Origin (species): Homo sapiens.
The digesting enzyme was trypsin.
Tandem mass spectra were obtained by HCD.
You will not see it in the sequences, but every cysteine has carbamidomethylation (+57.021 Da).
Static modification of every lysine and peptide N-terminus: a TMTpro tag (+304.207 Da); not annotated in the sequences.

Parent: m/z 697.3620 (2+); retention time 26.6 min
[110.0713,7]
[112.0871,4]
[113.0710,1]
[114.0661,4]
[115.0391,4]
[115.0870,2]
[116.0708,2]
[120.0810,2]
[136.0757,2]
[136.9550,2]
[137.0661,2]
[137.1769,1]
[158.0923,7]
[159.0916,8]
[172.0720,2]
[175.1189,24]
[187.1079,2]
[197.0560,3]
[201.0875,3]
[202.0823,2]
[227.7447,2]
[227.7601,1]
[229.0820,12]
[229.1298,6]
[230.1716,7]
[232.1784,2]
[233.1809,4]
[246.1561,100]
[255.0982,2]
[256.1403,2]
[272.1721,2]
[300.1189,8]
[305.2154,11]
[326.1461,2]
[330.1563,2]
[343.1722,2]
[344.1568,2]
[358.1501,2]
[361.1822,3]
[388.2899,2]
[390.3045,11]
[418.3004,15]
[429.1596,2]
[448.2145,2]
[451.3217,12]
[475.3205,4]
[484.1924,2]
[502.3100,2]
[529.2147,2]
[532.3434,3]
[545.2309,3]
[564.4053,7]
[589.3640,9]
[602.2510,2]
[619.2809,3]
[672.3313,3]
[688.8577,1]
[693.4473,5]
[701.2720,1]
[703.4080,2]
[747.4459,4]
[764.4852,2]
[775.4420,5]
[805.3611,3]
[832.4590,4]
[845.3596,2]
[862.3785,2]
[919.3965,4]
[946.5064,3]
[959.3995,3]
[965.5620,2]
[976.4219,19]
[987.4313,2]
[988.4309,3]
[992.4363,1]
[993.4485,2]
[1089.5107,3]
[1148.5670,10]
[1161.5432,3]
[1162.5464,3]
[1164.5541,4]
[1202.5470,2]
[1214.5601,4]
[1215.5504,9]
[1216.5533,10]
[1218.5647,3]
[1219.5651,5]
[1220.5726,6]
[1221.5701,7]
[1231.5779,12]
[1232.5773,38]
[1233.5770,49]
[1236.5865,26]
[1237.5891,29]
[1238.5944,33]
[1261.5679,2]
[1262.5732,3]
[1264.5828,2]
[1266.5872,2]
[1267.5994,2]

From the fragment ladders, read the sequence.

The precursor ion at m/z 697.3620 carries charge 2+, so its neutral mass is 1392.709 Da.

For the y series, read from the C-terminus and start from water plus a proton (19.018):
y1 175.1189: +156.1011 = R
y2 246.1561: +71.0372 = A
y3 361.1822: +115.0261 = D
y4 448.2145: +87.0323 = S
y6 619.2809: +171.0664 = possibly G + N
y7 805.3611: +186.0802 = W
y8 862.3785: +57.0174 = G
y9 919.3965: +57.0180 = G
y10 976.4219: +57.0254 = G
Subtract the last y ion from the whole peptide (MH+): 417.29 = L/I with the terminal +304.21

b ladder as read from the N-terminus, with a proton (1.007) as the base:
b1 418.3004: +417.2931 = L/I with the terminal +304.21
b2 475.3205: +57.0201 = G
b3 532.3434: +57.0229 = G
b4 589.3640: +57.0206 = G
b5 775.4420: +186.0780 = W
b6 832.4590: +57.0170 = G
b7 946.5064: +114.0474 = N
b9 1148.5670: +202.0606 = possibly A + M, or D + S
Taking water and the last b ion from MH+ leaves 227.14 = possibly A + R, or L/I + N, or Q + V

Matched peptide: IGGGWGNSDAR. Calculated mass: 1392.707 Da. Caveat: nothing in these steps tells L from I.

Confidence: near certain
Labelled peaks:
y2 246.1561
y1 175.1189
y10 976.4219
b1 418.3004
whole tag 305.2154
a1 390.3045
b9 1148.5670
b4 589.3640
imm. W 159.0916
y1-NH3 158.0923
y2-NH3 229.1298
b5 775.4420
imm. R-NH3 112.0871
y9 919.3965
a5 747.4459
b6 832.4590
b2 475.3205
b3 532.3434
y10-NH3 959.3995
y6 619.2809
y5-NH3 545.2309
y3 361.1822
b7 946.5064
y7 805.3611
int WGN 358.1501
y3-NH3 344.1568
y6-NH3 602.2510
y4 448.2145
y8 862.3785
y8-NH3 845.3596
y3-H2O 343.1722
int GGG 172.0720